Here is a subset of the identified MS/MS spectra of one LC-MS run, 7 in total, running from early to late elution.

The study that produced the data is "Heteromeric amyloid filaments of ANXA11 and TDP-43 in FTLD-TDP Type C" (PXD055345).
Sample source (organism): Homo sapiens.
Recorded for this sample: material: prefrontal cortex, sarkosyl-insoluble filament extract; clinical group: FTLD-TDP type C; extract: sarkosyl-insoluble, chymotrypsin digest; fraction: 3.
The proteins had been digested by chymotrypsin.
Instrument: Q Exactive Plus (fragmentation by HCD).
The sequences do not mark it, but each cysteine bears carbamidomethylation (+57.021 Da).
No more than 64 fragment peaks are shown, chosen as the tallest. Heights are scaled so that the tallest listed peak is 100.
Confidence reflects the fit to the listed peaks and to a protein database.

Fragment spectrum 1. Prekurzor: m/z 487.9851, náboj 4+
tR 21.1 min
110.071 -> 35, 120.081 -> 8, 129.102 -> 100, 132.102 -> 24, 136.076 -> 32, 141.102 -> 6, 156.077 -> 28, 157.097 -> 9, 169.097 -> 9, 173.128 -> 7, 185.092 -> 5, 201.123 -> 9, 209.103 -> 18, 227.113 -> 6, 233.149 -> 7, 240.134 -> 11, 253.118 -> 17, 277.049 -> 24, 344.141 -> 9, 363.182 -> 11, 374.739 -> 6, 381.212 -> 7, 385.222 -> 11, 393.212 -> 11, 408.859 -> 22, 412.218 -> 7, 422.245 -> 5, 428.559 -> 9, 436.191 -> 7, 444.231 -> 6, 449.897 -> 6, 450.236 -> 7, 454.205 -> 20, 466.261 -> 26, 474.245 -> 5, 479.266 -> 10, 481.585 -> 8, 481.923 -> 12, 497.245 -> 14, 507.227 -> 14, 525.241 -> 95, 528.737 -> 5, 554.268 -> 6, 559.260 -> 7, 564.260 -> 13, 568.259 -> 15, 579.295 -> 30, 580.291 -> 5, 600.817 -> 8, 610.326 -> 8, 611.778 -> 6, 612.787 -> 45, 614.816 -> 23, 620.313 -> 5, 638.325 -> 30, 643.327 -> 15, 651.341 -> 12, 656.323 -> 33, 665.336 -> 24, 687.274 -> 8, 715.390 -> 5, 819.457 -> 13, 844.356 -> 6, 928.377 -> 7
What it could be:
  HATSGALSPAKDCGSQKYA (99%)
Error: +0.2 ppm
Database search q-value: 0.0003
Observed mass: 1947.911 Da
Cleavage: one end was not made by the enzyme
Annotation: {"253.118": "y2", "381.212": "y3", "928.377": "y8", "528.737": "y9++", "564.260": "y10++", "612.787": "y11++", "408.859": "y11+++", "209.103": "b2", "454.205": "b5", "525.241": "b6", "638.325": "b7", "363.182": "b8++", "436.191": "b5-H2O", "507.227": "b6-H2O", "620.313": "b7-H2O", "497.245": "a6", "610.326": "a7", "412.218": "internal PAKD", "110.071": "immonium H", "136.076": "immonium Y"}

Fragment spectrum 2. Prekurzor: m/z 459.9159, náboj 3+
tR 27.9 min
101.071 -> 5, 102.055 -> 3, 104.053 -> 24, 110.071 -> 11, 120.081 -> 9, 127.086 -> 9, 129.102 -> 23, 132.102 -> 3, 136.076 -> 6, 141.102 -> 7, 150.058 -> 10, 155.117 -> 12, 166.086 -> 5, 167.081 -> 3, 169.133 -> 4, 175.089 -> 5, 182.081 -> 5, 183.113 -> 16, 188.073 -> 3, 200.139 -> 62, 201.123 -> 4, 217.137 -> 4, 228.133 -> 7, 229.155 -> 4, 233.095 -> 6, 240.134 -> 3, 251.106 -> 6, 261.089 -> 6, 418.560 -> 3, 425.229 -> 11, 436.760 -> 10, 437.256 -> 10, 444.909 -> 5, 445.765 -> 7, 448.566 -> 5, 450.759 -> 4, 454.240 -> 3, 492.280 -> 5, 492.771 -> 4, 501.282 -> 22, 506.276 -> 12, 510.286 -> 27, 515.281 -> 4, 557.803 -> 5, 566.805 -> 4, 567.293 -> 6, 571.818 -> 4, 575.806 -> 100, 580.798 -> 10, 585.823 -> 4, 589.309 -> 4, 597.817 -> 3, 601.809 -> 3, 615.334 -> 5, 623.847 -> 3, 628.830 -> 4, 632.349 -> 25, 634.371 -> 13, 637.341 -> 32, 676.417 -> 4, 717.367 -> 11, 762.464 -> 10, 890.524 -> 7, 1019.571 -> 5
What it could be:
  NLMEQKKRVTM (99%)
Error: -0.7 ppm
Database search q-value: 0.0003
Observed mass: 1376.726 Da
Cleavage: one end was not made by the enzyme
Annotation: {"150.058": "y1", "251.106": "y2", "506.276": "y4", "634.371": "y5", "762.464": "y6", "890.524": "y7", "445.765": "y7++", "1019.571": "y8", "510.286": "y8++", "575.806": "y9++", "632.349": "y10++", "228.133": "b2", "233.095": "y2-H2O", "436.760": "y7-H2O++", "437.256": "y7-NH3++", "501.282": "y8-H2O++", "566.805": "y9-H2O++", "567.293": "y9-NH3++", "200.139": "a2", "454.240": "parent-NH3+++", "183.113": "internal VT-H2O", "201.123": "internal VT", "261.089": "internal ME", "101.071": "immonium Q", "102.055": "immonium E", "104.053": "immonium M"}

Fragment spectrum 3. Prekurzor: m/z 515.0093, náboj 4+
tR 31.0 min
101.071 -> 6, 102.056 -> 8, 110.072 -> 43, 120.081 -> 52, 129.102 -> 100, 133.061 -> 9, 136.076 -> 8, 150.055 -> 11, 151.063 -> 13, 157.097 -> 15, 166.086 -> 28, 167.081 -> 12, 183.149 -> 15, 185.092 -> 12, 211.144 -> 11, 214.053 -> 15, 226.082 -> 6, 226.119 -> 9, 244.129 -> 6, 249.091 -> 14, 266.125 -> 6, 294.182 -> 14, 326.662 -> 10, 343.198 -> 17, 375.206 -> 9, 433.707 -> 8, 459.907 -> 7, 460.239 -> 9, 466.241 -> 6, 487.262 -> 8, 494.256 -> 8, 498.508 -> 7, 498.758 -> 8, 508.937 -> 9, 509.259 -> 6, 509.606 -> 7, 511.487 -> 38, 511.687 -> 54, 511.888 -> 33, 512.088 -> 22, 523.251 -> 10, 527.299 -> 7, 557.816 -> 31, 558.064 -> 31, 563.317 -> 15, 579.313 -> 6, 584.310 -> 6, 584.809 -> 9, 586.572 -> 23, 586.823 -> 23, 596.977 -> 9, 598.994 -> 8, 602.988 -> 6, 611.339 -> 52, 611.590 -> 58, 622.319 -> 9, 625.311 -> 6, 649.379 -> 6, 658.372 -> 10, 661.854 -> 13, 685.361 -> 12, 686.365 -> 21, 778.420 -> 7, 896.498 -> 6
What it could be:
  TM[Oxidation]ENQIHQHGKLVNDKF picked at isotope +2 (90%)
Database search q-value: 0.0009
Observed mass: 2056.008 Da (M+2 peak)
Annotation: {"166.086": "y1", "294.182": "y2", "523.251": "y4", "622.319": "y5", "661.854": "y11++", "249.091": "b2", "584.809": "y10-NH3++", "185.092": "b2-CH4SO", "498.508": "parent-CH4SO++++", "101.071": "immonium Q", "102.056": "immonium E", "110.072": "immonium H", "120.081": "immonium F", "498.758": "parent-CH4SO++++ 13C"}

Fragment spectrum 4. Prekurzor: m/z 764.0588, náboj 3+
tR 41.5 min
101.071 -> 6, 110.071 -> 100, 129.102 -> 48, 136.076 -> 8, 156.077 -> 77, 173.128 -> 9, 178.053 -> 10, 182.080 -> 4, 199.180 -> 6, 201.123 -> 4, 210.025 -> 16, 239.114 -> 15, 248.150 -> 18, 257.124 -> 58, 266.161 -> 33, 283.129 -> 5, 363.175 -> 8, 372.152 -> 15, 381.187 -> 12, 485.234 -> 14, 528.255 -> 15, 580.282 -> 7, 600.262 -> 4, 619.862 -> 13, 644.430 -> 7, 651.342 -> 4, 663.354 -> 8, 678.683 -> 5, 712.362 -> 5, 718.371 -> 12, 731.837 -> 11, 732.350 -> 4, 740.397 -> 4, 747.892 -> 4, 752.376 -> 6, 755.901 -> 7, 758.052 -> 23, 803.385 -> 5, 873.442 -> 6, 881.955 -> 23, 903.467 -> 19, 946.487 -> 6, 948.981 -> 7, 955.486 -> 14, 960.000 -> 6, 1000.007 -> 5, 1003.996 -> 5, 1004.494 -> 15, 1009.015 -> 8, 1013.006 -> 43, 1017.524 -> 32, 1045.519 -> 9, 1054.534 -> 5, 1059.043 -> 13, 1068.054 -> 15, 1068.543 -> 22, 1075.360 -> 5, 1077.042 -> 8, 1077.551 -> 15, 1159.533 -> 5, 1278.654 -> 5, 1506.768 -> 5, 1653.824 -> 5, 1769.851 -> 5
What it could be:
  HKDFPIAKGERQSPVDIDTH (99%)
Error: +1.9 ppm
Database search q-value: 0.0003
Observed mass: 2289.155 Da
Cleavage: one end was not made by the enzyme
Annotation: {"156.077": "y1", "257.124": "y2", "372.152": "y3", "485.234": "y4", "600.262": "y5", "881.955": "y16++", "955.486": "y17++", "1013.006": "y18++", "1077.042": "y19++", "718.371": "y19+++", "266.161": "b2", "381.187": "b3", "528.255": "b4", "747.892": "b13++", "903.467": "b16++", "960.000": "b17++", "1017.524": "b18++", "1068.054": "b19++", "239.114": "y2-H2O", "873.442": "y16-NH3++", "946.487": "y17-H2O++", "1003.996": "y18-H2O++", "1004.494": "y18-NH3++", "1068.543": "y19-NH3++", "248.150": "b2-H2O", "363.175": "b3-H2O", "1009.015": "b18-NH3++", "1059.043": "b19-H2O++", "758.052": "parent-H2O+++", "101.071": "immonium Q", "110.071": "immonium H", "1077.551": "y19++ 13C"}

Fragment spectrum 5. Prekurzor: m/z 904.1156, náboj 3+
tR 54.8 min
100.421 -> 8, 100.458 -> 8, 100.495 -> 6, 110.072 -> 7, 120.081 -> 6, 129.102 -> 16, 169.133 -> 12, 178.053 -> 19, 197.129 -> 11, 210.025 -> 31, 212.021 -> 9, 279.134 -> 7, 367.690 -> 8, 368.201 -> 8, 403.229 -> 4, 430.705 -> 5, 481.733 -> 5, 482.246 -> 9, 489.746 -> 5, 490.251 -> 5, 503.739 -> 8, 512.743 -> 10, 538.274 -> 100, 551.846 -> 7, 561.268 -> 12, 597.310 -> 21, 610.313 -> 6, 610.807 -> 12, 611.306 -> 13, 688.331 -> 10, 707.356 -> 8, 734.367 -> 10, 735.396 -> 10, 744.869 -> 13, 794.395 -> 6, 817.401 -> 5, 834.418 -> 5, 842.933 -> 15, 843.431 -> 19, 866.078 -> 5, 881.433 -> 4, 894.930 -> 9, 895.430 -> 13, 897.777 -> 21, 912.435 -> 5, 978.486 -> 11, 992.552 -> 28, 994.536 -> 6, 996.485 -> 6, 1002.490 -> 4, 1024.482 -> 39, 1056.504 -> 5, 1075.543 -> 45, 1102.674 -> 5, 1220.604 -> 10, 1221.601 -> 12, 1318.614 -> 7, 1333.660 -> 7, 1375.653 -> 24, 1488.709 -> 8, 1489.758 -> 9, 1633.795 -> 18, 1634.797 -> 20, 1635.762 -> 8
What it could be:
  NPRNPQSTEPVLGGGEPPFHGHRDL picked at isotope +2 (99%)
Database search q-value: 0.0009
Observed mass: 2709.325 Da (M+2 peak)
Annotation: {"403.229": "y3", "597.310": "y5", "734.367": "y6", "367.690": "y6++", "881.433": "y7", "978.486": "y8", "489.746": "y8++", "1075.543": "y9", "538.274": "y9++", "1318.614": "y12", "1375.653": "y13", "688.331": "y13++", "1488.709": "y14", "744.869": "y14++", "842.933": "y16++", "368.201": "b3", "482.246": "b4", "707.356": "b6", "794.395": "b7", "895.430": "b8", "1024.482": "b9", "512.743": "b9++", "561.268": "b10++", "1220.604": "b11", "610.807": "b11++", "1333.660": "b12", "1633.795": "b16", "817.401": "b16++", "1056.504": "b20++", "834.418": "y16-NH3++", "503.739": "b9-H2O++", "996.485": "a9", "897.777": "parent-NH3+++", "169.133": "internal PV-CO", "197.129": "internal PV", "110.072": "immonium H", "120.081": "immonium F", "490.251": "y8++ 13C", "611.306": "b11++ 13C", "843.431": "y16++ 13C", "1221.601": "b11 13C", "1634.797": "b16 13C"}

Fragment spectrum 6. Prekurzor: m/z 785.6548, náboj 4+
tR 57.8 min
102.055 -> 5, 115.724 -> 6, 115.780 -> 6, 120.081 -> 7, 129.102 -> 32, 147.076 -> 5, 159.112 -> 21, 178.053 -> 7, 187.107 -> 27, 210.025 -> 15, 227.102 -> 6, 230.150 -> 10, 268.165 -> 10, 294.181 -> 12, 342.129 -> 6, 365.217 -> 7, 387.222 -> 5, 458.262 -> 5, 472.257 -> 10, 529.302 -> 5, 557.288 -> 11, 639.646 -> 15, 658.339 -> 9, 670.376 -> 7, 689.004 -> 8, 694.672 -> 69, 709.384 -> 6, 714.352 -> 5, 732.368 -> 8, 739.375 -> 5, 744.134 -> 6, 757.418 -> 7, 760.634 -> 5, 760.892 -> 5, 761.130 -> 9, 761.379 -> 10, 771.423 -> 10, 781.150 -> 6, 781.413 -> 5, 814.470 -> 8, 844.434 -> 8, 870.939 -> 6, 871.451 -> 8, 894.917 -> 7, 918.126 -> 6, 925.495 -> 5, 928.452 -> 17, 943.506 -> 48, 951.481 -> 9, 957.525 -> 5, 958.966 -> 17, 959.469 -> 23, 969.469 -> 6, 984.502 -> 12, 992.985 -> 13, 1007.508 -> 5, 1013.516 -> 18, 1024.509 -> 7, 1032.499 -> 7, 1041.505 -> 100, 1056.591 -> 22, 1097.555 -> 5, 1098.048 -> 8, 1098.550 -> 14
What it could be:
  VSVTKEGLELPEDEEEKKKMEESKAKF picked at isotope +2 (99%)
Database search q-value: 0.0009
Observed mass: 3138.590 Da (M+2 peak)
Annotation: {"294.181": "y2", "365.217": "y3", "709.384": "y6", "969.469": "y8", "1097.555": "y9", "870.939": "y14++", "928.452": "y15++", "992.985": "y16++", "1041.505": "y17++", "694.672": "y17+++", "1098.048": "y18++", "732.368": "y18+++", "951.481": "y24+++", "984.502": "y25+++", "1013.516": "y26+++", "187.107": "b2", "387.222": "b4", "814.470": "b8", "943.506": "b9", "472.257": "b9++", "1056.591": "b10", "1032.499": "y17-H2O++", "268.165": "b3-H2O", "925.495": "b9-H2O", "159.112": "a2", "227.102": "internal PE", "230.150": "internal TK", "342.129": "internal PED", "458.262": "internal VTKE", "102.055": "immonium E", "120.081": "immonium F", "1098.550": "y18++ 13C"}

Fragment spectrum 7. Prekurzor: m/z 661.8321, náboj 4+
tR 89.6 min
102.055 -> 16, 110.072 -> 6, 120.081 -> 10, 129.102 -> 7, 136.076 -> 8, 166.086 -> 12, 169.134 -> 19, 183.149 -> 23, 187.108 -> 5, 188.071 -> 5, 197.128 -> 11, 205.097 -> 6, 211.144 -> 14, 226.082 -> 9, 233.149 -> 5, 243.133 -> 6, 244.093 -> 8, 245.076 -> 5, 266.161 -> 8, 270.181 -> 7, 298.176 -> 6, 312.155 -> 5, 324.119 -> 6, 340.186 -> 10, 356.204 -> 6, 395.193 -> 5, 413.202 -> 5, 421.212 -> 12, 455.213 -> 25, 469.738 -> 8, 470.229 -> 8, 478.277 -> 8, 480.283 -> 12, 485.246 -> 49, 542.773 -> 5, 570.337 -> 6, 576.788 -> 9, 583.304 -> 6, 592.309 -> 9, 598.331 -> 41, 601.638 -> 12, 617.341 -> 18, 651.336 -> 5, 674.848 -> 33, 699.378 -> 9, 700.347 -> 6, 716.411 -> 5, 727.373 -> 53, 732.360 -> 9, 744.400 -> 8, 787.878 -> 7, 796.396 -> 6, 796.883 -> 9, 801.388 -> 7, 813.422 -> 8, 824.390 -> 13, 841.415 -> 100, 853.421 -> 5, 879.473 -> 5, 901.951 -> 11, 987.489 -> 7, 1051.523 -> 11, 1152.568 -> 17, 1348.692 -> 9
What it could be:
  RQAEIENPLEDPVTGDYVHKSVF picked at isotope +1 (99%)
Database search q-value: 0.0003
Observed mass: 2643.299 Da (M+1 peak)
Annotation: {"166.086": "y1", "480.283": "y4", "617.341": "y5", "716.411": "y6", "879.473": "y7", "1051.523": "y9", "1152.568": "y10", "576.788": "y10++", "1348.692": "y12", "674.848": "y12++", "732.360": "y13++", "796.883": "y14++", "853.421": "y15++", "901.951": "y16++", "601.638": "y16+++", "356.204": "b3", "485.246": "b4", "598.331": "b5", "727.373": "b6", "841.415": "b7", "421.212": "b7++", "469.738": "b8++", "699.378": "y6-NH3", "787.878": "y14-H2O++", "824.390": "b7-NH3", "570.337": "a5", "813.422": "a7", "169.134": "internal PV-CO", "183.149": "internal PL-CO", "187.108": "internal SV", "197.128": "internal PV", "211.144": "internal PL", "226.082": "internal EN-H2O", "243.133": "internal EI", "244.093": "internal EN", "245.076": "internal ED", "266.161": "internal HK", "298.176": "internal PVT", "312.155": "internal DPV", "340.186": "internal PLE", "413.202": "internal DPVT", "455.213": "internal PLED", "651.336": "internal PLEDPV", "102.055": "immonium E", "110.072": "immonium H", "120.081": "immonium F", "136.076": "immonium Y"}